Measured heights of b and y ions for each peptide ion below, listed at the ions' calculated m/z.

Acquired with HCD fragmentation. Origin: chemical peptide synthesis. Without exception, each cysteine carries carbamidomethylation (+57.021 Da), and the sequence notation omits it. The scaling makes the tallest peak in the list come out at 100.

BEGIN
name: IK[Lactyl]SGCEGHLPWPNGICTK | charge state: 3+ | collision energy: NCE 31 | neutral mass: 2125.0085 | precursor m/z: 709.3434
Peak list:
(147.113,81%) = y1
(201.123,69%) = b3^2
(248.160,12%) = y2
(314.207,100%) = b2
(401.239,34%) = b3
(402.681,1%) = b7^2
(458.261,12%) = b4
(536.766,1%) = y9^2
(578.297,7%) = y5
(661.837,11%) = y11^2
(690.348,3%) = y12^2
(804.356,5%) = b7
(990.459,3%) = b17^2
(1151.551,3%) = b10
(1379.689,4%) = y12
(1434.683,4%) = b12
END

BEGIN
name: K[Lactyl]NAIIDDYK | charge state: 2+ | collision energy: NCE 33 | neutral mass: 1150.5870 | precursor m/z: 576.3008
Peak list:
(147.113,44%) = y1
(310.176,100%) = y2
(315.166,80%) = b2
(386.203,94%) = b3
(425.203,32%) = y3
(499.287,15%) = b4
(540.230,49%) = y4
(612.372,4%) = b5
(653.314,85%) = y5
(766.398,50%) = y6
(837.435,99%) = y7
(842.425,2%) = b7
(951.478,58%) = y8
END

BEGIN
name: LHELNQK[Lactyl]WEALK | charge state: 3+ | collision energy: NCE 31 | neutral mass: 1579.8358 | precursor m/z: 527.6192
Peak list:
(147.113,67%) = y1
(247.142,1%) = b4^2
(251.150,47%) = b2
(260.197,26%) = y2
(304.164,12%) = b5^2
(323.682,5%) = y5^2
(331.234,30%) = y3
(368.193,2%) = b6^2
(380.193,35%) = b3
(423.740,6%) = y6^2
(460.277,36%) = y4
(468.251,6%) = b7^2
(487.769,4%) = y7^2
(493.277,21%) = b4
(544.790,1%) = y8^2
(561.291,4%) = b8^2
(601.332,1%) = y9^2
(607.320,25%) = b5
(625.812,1%) = b9^2
(646.356,100%) = y5
(734.383,2%) = y11^2
(735.378,37%) = b6
(846.472,22%) = y6
(935.495,9%) = b7
(974.531,1%) = y7
(1121.574,3%) = b8
(1250.616,1%) = b9
(1321.654,1%) = b10
END

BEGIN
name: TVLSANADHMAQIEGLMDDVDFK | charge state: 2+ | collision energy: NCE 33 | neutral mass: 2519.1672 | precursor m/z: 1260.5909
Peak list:
(147.113,49%) = y1
(201.123,55%) = b2
(294.181,100%) = y2
(314.207,12%) = b3
(401.239,12%) = b4
(409.208,34%) = y3
(508.277,34%) = y4
(623.304,32%) = y5
(738.330,13%) = y6
(869.371,25%) = y7
(909.442,18%) = b9
(1039.476,28%) = y9
(1040.483,42%) = b10
(1168.519,14%) = y10
(1239.579,15%) = b12
(1281.603,13%) = y11
(1352.663,12%) = b13
(1480.699,12%) = y13
(1481.705,34%) = b14
END

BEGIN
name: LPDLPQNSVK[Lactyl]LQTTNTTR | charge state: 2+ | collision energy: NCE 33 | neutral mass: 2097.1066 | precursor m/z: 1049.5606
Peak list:
(175.119,35%) = y1
(326.171,100%) = b3
(439.255,25%) = b4
(821.411,28%) = y7
(830.437,36%) = y14^2
(934.495,39%) = y8
(1134.611,52%) = y9
(1320.712,20%) = y11
(1434.755,35%) = y12
(1659.866,85%) = y14
END

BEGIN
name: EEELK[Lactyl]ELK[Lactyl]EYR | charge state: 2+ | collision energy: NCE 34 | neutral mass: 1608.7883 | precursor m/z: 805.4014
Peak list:
(175.119,61%) = y1
(259.092,25%) = b2
(338.182,36%) = y2
(388.135,20%) = b3
(467.225,22%) = y3
(555.295,6%) = y7^2
(667.341,35%) = y4
(780.425,62%) = y5
(909.468,100%) = y6
(1109.584,89%) = y7
(1222.668,49%) = y8
(1351.710,18%) = y9
END

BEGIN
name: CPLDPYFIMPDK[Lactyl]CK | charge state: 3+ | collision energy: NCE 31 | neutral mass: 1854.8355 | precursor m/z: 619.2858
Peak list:
(147.113,100%) = y1
(311.647,19%) = y4^2
(371.175,6%) = b3
(425.694,9%) = y6^2
(799.883,74%) = y12^2
(1110.532,7%) = y8
(1137.511,8%) = b9
END

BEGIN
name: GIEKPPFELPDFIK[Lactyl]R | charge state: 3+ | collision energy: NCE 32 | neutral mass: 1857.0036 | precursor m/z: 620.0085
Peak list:
(171.113,21%) = b2
(175.119,27%) = y1
(311.682,7%) = b6^2
(318.197,3%) = y4^2
(375.235,7%) = y2
(424.237,13%) = y6^2
(480.779,6%) = y7^2
(488.319,13%) = y3
(525.303,2%) = b5
(612.319,9%) = b11^2
(622.356,3%) = b6
(635.388,32%) = y4
(685.853,9%) = b12^2
(715.888,12%) = y11^2
(750.414,39%) = y5
(769.424,7%) = b7
(779.935,2%) = y12^2
(842.453,7%) = b14^2
(847.467,100%) = y6
(898.467,41%) = b8
(960.551,6%) = y7
(1011.551,44%) = b9
END

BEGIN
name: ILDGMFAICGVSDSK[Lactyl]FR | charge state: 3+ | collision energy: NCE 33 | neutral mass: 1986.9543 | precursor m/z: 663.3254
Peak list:
(175.119,100%) = y1
(227.175,12%) = b2
(322.187,14%) = y2
(609.336,41%) = y4
(724.362,18%) = y5
(748.370,14%) = b7
(811.394,82%) = y6
(910.463,10%) = y7
(967.484,45%) = y8
END

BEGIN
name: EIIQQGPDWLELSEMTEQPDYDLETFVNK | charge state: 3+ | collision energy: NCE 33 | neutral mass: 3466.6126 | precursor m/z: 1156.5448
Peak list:
(147.113,19%) = y1
(243.134,83%) = b2
(254.150,2%) = y4^2
(261.156,73%) = y2
(356.218,18%) = b3
(360.224,39%) = y3
(484.277,12%) = b4
(507.293,38%) = y4
(608.340,50%) = y5
(612.335,17%) = b5
(669.357,11%) = b6
(670.822,8%) = y11^2
(737.383,26%) = y6
(850.467,29%) = y7
(881.436,14%) = b8
(965.494,15%) = y8
(1067.516,34%) = b9
(1128.557,23%) = y9
(1180.600,13%) = b10
(1243.584,12%) = y10
(1309.642,22%) = b11
(1340.637,100%) = y11
(1422.726,4%) = b12
(1468.695,7%) = y12
(1509.758,3%) = b13
(1597.738,6%) = y13
(1698.786,3%) = y14
END

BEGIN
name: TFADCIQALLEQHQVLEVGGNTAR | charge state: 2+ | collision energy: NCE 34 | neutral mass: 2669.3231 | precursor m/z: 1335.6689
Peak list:
(175.119,100%) = y1
(249.123,31%) = b2
(435.187,31%) = b4
(575.290,48%) = y6
(674.358,29%) = y7
(803.401,40%) = y8
(916.485,45%) = y9
(1015.553,29%) = y10
(1143.612,32%) = y11
(1280.671,38%) = y12
(1537.772,45%) = y14
END

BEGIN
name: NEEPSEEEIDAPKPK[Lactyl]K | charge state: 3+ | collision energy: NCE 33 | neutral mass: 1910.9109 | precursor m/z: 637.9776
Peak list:
(147.113,13%) = y1
(244.093,81%) = b2
(335.218,5%) = y5^2
(347.229,7%) = y2
(370.737,11%) = y6^2
(373.135,43%) = b3
(428.250,2%) = y7^2
(444.282,86%) = y3
(484.792,3%) = y8^2
(549.314,4%) = y9^2
(557.220,8%) = b5
(572.377,7%) = y4
(613.835,11%) = y10^2
(669.429,47%) = y5
(678.356,10%) = y11^2
(721.872,22%) = y12^2
(740.466,38%) = y6
(770.399,100%) = y13^2
(834.920,4%) = y14^2
(855.493,55%) = y7
(968.578,28%) = y8
(1097.620,23%) = y9
(1226.663,19%) = y10
(1355.705,7%) = y11
(1442.737,12%) = y12
END